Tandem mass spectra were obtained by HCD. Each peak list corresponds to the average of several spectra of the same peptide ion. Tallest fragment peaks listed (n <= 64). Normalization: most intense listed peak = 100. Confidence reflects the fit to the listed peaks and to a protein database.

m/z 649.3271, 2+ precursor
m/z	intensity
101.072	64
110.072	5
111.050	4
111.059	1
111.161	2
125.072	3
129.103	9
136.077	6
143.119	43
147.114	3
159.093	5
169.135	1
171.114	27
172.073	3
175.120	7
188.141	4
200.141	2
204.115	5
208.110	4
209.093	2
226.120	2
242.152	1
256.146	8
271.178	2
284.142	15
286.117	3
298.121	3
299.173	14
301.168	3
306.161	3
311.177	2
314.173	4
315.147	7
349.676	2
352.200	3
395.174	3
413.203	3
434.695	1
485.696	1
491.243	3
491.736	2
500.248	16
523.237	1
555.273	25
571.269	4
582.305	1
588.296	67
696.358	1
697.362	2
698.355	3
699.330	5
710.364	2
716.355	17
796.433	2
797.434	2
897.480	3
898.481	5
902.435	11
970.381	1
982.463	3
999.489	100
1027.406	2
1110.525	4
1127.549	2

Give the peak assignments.
175.120 (y1+) | 306.161 (y2+) | 491.243 (y4+) | 588.296 (y5+) | 716.355 (y6+) | 902.435 (y7+) | 999.489 (y8+) | 500.248 (y8++) | 1127.549 (y9+) | 171.114 (b2+) | 299.173 (b3+) | 582.305 (b5+) | 710.364 (b6+) | 571.269 (y5-NH3+) | 699.330 (y6-NH3+) | 982.463 (y8-NH3+) | 491.736 (y8-NH3++) | 1110.525 (y9-NH3+) | 143.119 (a2+) | 271.178 (a3+) | 226.120 (int QP) | 242.152 (int IQ) | 256.146 (int PW-CO) | 284.142 (int PW) | 315.147 (int WQ) | 101.072 (immonium Q) | 159.093 (immonium W)

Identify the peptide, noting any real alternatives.
1. GIQPWQPGQMR - 99%

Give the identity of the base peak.
The identity of the m/z 999.489 peak is y8+: the last 8 residues (PWQPGQMR), charge 1+.

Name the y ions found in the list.
y1, y2, y4, y5, y6, y7, y8 and y9.